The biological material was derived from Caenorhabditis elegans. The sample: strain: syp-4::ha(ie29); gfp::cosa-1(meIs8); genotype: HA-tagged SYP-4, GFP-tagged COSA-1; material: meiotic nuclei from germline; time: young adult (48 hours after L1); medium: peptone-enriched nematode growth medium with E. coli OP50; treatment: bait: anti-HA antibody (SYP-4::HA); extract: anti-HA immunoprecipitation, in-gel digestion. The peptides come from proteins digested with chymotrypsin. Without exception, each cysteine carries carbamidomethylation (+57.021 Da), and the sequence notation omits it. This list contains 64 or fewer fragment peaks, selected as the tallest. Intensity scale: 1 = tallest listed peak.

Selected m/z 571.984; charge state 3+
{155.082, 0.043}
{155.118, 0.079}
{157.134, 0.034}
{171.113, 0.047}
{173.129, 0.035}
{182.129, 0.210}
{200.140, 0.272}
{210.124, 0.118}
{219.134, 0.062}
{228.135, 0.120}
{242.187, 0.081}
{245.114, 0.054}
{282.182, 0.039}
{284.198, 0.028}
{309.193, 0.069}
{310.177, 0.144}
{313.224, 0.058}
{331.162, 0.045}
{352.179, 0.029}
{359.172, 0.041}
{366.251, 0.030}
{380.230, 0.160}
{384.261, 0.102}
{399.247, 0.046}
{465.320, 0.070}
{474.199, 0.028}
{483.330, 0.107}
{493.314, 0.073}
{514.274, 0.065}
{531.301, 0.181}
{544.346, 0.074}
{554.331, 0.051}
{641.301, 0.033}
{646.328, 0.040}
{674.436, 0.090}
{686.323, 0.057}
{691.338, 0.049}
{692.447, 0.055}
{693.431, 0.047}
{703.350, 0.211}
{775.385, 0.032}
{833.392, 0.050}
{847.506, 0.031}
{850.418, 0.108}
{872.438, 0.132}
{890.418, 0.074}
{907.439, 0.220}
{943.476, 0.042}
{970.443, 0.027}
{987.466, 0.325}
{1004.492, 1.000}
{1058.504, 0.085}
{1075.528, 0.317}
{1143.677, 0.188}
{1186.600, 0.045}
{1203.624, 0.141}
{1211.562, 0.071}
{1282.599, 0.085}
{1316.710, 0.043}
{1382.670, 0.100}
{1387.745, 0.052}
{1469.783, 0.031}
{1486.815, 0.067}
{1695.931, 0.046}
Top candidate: QVVAIKAPGFGDNRKN (99%)
Explained intensity: 72% | Backbone bonds with an ion: 11 of 15 | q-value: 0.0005 | Precursor neutral mass: 1712.930 Da | Order not shown by the fragments: Q1-V2, N13-N16
Assigned peaks: 155.08: internal-PG, 171.11: internal-VA, 200.14: a2, 210.12: b2-H2O, 228.14: b2, 242.19: internal-IK, 284.20: internal-VAI, 309.19: b3-H2O, 310.18: b3-NH3, 313.22: internal-AIK, 352.18: y6++, 359.17: internal-PGFG, 380.23: b4-H2O, 384.26: internal-AIKA, 399.25: y3-H2O, 474.20: internal-PGFGD, 493.31: b5-H2O, 514.27: y4-NH3, 531.30: y4, 646.33: y5, 686.32: y6-NH3, 692.45: b7-H2O, 693.43: b7-NH3, 703.35: y6, 833.39: y7-NH3, 847.51: b9-NH3, 850.42: y7, 890.42: y8-NH3, 907.44: y8, 987.47: y9-NH3, 1004.49: y9, 1058.50: y10-NH3, 1075.53: y10, 1186.60: y11-NH3, 1203.62: y11, 1316.71: y12, 1387.75: y13, 1469.78: y14-NH3, 1486.82: y14